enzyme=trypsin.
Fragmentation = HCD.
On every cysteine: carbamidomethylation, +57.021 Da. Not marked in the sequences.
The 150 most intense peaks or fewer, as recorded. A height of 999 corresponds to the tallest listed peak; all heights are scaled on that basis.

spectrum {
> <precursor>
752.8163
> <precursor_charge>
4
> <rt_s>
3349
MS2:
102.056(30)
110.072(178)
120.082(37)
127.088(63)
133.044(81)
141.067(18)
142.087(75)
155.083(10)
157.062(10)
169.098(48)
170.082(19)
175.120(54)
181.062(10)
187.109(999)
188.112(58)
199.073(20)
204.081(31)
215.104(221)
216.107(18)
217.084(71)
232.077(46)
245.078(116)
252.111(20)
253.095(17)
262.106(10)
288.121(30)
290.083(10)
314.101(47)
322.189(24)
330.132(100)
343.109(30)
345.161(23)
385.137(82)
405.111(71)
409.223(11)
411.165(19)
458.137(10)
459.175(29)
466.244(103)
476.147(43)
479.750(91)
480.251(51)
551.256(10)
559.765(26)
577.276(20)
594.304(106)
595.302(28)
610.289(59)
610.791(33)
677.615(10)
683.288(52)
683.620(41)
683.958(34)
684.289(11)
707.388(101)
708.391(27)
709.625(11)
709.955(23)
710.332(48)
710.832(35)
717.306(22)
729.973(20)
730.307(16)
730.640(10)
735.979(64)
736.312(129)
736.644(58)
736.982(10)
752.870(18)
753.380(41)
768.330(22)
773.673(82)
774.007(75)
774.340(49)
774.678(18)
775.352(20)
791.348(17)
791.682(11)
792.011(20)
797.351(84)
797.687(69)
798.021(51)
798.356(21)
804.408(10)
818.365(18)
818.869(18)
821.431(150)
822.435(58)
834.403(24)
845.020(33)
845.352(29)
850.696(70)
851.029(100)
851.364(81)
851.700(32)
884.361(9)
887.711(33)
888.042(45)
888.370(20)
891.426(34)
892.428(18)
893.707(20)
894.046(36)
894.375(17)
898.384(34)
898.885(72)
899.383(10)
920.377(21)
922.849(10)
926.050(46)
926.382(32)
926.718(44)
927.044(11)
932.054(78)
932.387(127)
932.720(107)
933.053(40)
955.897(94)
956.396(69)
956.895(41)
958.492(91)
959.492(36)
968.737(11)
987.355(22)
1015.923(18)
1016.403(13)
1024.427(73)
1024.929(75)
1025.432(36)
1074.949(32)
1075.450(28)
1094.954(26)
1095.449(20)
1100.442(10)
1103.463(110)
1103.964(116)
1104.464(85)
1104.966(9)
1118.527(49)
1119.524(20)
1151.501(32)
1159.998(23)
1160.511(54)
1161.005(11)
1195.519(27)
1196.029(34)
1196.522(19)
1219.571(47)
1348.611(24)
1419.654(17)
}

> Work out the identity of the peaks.
  175.120 y1+ +R
  322.189 y2+ +F
  409.223 y3+ +S
  466.244 y4+ +G
  594.304 y5+ +Q
  707.388 y6+ +I
  821.431 y7+ +N
  958.492 y8+ +H
  479.750 y8++
  1118.527 y9+ +C
  559.765 y9++
  1219.571 y10+ +T
  610.289 y10++
  1348.611 y11+ +E
  1419.654 y12+ +A
  710.332 y12++
  818.365 y14++ +SE
  898.384 y15++ +C
  955.897 y16++ +N(+0.98)
  1024.427 y17++ +H
  683.288 y17+++
  1074.949 y18++ +T
  1103.463 y19++ +G
  735.979 y19+++
  1159.998 y20++ +L
  773.673 y20+++
  1195.519 y21++ +A
  797.351 y21+++
  850.696 y22+++ +C
  893.707 y23+++ +E
  932.054 y24+++ +D
  215.104 b2+ +DV
  330.132 b3+ +D
  459.175 b4+ +E
  577.276 y5-NH3+
  804.408 y7-NH3+
  551.256 y9-NH3++
  1015.923 y17-NH3++
  1094.954 y19-NH3++
  1151.501 y20-NH3++
  187.109 a2+
  199.073 int SE-H2O
  204.081 int CA-CO
  217.084 int SE
  232.077 int CA
  245.078 int DE
  252.111 int HN
  253.095 int HN(+0.98)
  288.121 int SEA
  290.083 int EC
  345.161 int CAL
  405.111 int DEC
  411.165 int GTHN(+0.98)
  476.147 int DECA
  102.056 immonium E
  110.072 immonium H
  120.082 immonium F
  133.044 immonium C(cam)
  188.112 a2+ isotope
  216.107 b2+ isotope
  480.251 y8++ isotope
  595.302 y5+ isotope
  610.791 y10++ isotope
  683.620 y17+++ isotope
  683.958 y17+++ 2nd isotope
  684.289 y17+++ 3rd isotope
  708.391 y6+ isotope
  710.832 y12++ isotope
  736.312 y19+++ isotope
  736.644 y19+++ 2nd isotope
  736.982 y19+++ 3rd isotope
  774.007 y20+++ isotope
  774.340 y20+++ 2nd isotope
  774.678 y20+++ 3rd isotope
  797.687 y21+++ isotope
  798.021 y21+++ 2nd isotope
  798.356 y21+++ 3rd isotope
  818.869 y14++ isotope
  822.435 y7+ isotope
  851.029 y22+++ isotope
  851.364 y22+++ 2nd isotope
  851.700 y22+++ 3rd isotope
  894.046 y23+++ isotope
  894.375 y23+++ 2nd isotope
  898.885 y15++ isotope
  899.383 y15++ 2nd isotope
  932.387 y24+++ isotope
  932.720 y24+++ 2nd isotope
  933.053 y24+++ 3rd isotope
  956.396 y16++ isotope
  956.895 y16++ 2nd isotope
  959.492 y8+ isotope
  1024.929 y17++ isotope
  1025.432 y17++ 2nd isotope
  1075.450 y18++ isotope
  1095.449 y19-NH3++ isotope
  1103.964 y19++ isotope
  1104.464 y19++ 2nd isotope
  1104.966 y19++ 3rd isotope
  1119.524 y9+ isotope
  1196.029 y21++ isotope
  1196.522 y21++ 2nd isotope

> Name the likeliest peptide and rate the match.
DVDECALGTHN(+0.98)CSEAETCHNIQGSFR
Probability: 0.99
Alternative assignments: nothing close

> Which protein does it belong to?
Fibulin-2 (FBLN2, P98095), residues 1025 to 1050.

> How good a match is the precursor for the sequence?
Theoretical m/z 752.8105; mass error +7.6 ppm.

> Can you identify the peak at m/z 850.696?
m/z 850.696: y22+++, the last 22 residues (CALGTHNCSEAETCHNIQGSFR), charge 3+.

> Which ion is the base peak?
The ion observed at m/z 187.109 is a2+. It represents the first 2 residues (DV), charge 1+, minus CO.